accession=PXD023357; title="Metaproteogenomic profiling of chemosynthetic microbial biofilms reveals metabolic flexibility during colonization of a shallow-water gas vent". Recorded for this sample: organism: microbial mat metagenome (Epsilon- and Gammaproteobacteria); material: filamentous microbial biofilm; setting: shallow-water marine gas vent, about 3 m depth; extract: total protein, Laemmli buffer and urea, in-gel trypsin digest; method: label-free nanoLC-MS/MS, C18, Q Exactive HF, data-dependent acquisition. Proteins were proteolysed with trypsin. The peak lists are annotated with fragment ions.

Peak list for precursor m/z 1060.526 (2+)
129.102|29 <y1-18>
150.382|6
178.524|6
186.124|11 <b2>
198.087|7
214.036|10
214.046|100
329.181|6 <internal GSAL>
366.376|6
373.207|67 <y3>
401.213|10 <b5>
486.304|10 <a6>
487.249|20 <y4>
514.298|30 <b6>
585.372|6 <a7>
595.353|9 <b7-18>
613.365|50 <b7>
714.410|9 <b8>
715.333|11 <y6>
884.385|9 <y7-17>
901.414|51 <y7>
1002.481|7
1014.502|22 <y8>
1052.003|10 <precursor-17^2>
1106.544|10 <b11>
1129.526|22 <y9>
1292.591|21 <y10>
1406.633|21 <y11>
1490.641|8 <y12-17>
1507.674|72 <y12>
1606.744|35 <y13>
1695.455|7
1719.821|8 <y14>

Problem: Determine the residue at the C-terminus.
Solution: Residue: lysine (K).

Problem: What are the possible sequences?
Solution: GKGSALVTNYDIWNNNPEK
P(correct): 99%

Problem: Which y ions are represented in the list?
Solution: y3, y4, y6, y7, y8, y9, y10, y11, y12, y13 and y14.

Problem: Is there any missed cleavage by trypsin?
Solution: 1, on the C-terminal side of K2.

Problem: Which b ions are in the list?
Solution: b2, b5, b6, b7, b8 and b11.